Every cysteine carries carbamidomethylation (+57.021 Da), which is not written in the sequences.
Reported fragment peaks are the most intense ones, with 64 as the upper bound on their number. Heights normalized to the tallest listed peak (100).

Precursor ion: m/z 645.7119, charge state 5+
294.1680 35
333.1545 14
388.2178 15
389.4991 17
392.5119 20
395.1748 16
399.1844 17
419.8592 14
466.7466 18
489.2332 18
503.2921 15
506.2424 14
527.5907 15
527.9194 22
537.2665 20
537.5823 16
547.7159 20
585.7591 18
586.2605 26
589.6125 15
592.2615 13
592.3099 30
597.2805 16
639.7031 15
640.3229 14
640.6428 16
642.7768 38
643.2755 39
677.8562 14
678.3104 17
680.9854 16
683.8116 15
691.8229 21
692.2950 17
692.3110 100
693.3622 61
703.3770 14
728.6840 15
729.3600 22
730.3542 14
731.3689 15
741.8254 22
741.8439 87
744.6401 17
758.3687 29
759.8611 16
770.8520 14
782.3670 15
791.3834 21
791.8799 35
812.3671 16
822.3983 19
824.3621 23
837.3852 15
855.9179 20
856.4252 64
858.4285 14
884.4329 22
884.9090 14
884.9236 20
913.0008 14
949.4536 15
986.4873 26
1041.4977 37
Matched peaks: 692.3110: b11++ | 741.8439: b12++ | 856.4252: y7 | 693.3622: y6 | 643.2755: b10++ iso1 | 642.7768: b10++ | 1041.4977: y9 | 294.1680: b2 | 791.8799: b13++ iso1 | 592.3099: y5 | 758.3687: y14++ | 527.9194: b13+++ | 791.3834: b13++ | 822.3983: y15++ | 395.1748: b9+++ | 589.6125: b15+++ | 782.3670: b13-H2O++ | 728.6840: b19+++ | 333.1545: int. QGF | 592.2615: b9++
Rank 1: RHN(deam)MKPEECTVVVQGFGNVGQYTCLTAK (80%)
Neutral mass: 3223.523 Da

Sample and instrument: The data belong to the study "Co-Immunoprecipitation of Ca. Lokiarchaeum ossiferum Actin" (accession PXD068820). The biological material was derived from Candidatus Lokiarchaeum ossiferum. The study asks which proteins interact with the archaeal actin homologue (Lokiactin) in the Asgard archaeon Candidatus Lokiarchaeum ossiferum, as part of work on actin-dependent protrusion dynamics and crawling motility. Formaldehyde-crosslinked enrichment cultures were lysed, and Lokiactin complexes were immunoprecipitated with an anti-Lokiactin antibody, with IgG beads as the negative control, in replicate pull-downs. Conditions of this sample: material: formaldehyde-crosslinked cell lysate; treatment: IgG beads (control); extract: immunoprecipitation, on-bead digest. The peptides come from proteins digested with trypsin. Spectra were acquired on timsTOF HT.